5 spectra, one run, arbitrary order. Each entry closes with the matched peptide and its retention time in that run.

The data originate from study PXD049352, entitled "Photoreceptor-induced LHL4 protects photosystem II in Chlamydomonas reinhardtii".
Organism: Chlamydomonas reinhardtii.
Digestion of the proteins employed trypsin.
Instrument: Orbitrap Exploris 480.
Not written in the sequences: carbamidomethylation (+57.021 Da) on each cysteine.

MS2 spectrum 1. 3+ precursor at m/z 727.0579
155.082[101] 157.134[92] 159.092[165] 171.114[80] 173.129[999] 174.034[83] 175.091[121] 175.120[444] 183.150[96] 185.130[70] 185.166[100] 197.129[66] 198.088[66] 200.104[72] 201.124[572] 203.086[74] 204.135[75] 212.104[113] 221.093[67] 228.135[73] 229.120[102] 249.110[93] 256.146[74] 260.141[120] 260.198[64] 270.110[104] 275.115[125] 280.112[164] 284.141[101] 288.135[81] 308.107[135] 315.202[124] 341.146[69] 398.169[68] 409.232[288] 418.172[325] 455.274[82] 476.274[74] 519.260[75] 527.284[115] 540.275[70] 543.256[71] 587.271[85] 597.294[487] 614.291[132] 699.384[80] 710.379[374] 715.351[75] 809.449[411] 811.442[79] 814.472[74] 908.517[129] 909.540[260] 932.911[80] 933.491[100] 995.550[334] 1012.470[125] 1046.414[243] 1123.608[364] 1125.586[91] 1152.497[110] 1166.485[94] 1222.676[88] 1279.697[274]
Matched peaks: 175.12: y1, 409.23: y3, 540.28: y4, 597.29: y5, 710.38: y6, 809.45: y7, 908.52: y8, 995.55: y9, 1123.61: y10, 1222.68: y11, 1279.70: y12, 933.49: y18++, 201.12: b2, 173.13: a2, 171.11: LG internal, 228.14: VQ internal, 229.12: ID internal
Candidates:
- TVIDTAADLGVQSVVIGMPHR 99%
RT (min): 89.2

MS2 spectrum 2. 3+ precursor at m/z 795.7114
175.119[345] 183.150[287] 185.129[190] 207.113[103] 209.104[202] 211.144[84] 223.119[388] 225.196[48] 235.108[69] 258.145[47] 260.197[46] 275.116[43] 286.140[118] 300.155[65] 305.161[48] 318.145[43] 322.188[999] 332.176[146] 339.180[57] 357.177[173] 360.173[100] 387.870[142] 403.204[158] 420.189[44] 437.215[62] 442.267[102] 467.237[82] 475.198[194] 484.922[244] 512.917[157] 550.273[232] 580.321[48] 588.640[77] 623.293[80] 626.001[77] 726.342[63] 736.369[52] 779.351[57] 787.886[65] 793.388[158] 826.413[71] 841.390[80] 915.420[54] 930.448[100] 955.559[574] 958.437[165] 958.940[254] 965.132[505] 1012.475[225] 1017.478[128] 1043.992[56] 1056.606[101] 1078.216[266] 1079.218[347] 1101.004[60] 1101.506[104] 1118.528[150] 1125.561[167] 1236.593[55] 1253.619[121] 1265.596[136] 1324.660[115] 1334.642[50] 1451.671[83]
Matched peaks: 260.20: y2, 736.37: y7, 793.39: y8, 930.45: y9, 1017.48: y10, 1118.53: y11, 1265.60: y12, 1451.67: y13, 726.34: y13++, 841.39: y15++, 958.44: y17++, 1101.00: y20++, 185.13: b2, 300.16: b3, 357.18: b4, 360.17: y7-NH3++, 1101.51: y11-NH3, 958.94: y17++ iso1
Candidates:
- ALDGISFTEWFTSHGGSMNSIK 99%
RT (min): 96.9

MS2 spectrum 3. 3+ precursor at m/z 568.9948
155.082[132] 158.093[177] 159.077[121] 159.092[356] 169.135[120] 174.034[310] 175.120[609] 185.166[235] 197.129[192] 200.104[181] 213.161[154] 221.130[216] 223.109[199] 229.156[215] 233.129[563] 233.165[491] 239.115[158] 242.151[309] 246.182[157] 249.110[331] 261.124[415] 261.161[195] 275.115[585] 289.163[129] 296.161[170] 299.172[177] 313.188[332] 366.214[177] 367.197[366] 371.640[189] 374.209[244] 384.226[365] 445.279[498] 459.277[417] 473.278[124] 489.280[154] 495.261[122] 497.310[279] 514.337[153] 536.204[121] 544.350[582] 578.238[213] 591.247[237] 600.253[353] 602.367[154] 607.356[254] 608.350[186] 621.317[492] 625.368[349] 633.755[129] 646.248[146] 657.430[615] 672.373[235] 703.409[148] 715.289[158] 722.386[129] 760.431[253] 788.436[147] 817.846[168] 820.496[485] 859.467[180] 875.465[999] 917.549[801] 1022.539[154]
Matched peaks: 246.18: y2, 445.28: y4, 544.35: y5, 657.43: y6, 820.50: y7, 917.55: y8, 459.28: y8++, 242.15: b2, 313.19: b3, 384.23: b4, 497.31: b5, 625.37: b6, 788.44: b7, 229.16: y2-NH3, 296.16: b3-NH3, 366.21: b4-H2O, 367.20: b4-NH3, 607.36: b6-H2O, 299.17: VAQ internal, 374.21: PYL internal, 473.28: PYLV internal, 672.37: PYLVAQ internal
Candidates:
- QLAALQYPYLVAQVK 99%
RT (min): 88.6

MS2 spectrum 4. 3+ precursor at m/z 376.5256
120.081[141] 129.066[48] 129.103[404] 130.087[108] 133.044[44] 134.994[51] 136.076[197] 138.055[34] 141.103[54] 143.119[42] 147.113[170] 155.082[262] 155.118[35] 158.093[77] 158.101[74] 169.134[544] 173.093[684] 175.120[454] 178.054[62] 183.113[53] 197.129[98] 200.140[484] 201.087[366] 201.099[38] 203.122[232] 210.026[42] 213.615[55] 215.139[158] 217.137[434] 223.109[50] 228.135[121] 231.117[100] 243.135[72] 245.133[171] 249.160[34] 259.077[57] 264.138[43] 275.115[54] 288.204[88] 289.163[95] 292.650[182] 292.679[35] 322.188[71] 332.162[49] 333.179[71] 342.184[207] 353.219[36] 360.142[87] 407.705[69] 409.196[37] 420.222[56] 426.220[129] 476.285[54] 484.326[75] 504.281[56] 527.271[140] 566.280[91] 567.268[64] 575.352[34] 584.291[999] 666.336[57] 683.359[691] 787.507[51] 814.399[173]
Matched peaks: 175.12: y1, 289.16: y2, 426.22: y3, 213.62: y3++, 527.27: y4, 264.14: y4++, 584.29: y5, 292.65: y5++, 683.36: y6, 342.18: y6++, 814.40: y7, 407.71: y7++, 201.09: b2, 158.09: y1-NH3, 409.20: y3-NH3, 566.28: y5-H2O, 567.27: y5-NH3, 666.34: y6-NH3, 333.18: y6-H2O++, 173.09: a2, 203.12: MV-CO internal, 215.14: EL-CO internal, 217.14: LM-CO internal, 231.12: MV internal, 243.14: EL internal, 245.13: LM internal
Candidates:
- AELMVGTHNR 99%
RT (min): 26.7

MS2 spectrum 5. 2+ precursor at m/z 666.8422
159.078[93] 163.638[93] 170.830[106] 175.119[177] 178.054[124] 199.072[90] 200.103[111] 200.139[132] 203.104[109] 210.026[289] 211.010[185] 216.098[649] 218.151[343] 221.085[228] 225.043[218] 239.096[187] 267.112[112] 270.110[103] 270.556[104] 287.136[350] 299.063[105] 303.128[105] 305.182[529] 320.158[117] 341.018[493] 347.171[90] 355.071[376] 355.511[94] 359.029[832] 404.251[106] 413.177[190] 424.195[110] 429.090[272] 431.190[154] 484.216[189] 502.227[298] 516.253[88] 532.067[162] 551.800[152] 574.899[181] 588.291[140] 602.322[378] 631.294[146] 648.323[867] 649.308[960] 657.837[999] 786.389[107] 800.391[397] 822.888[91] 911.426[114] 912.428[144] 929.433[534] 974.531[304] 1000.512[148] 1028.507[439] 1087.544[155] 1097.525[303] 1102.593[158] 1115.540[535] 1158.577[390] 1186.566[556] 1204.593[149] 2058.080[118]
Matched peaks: 218.15: y2, 305.18: y3, 404.25: y4, 648.32: y6, 974.53: y9, 1102.59: y10, 551.80: y10++, 602.32: y11++, 800.39: b7, 929.43: b8, 1028.51: b9, 1115.54: b10, 1186.57: b11, 200.14: y2-H2O, 631.29: y6-NH3, 911.43: b8-H2O, 1097.53: b10-H2O, 203.10: a2, 1000.51: a9, 1087.54: a10, 1158.58: a11, 657.84: p-H2O++, 159.08: SA internal, 287.14: TQG internal
Candidates:
- ETQGLRDEVSAK 99%
RT (min): 24.5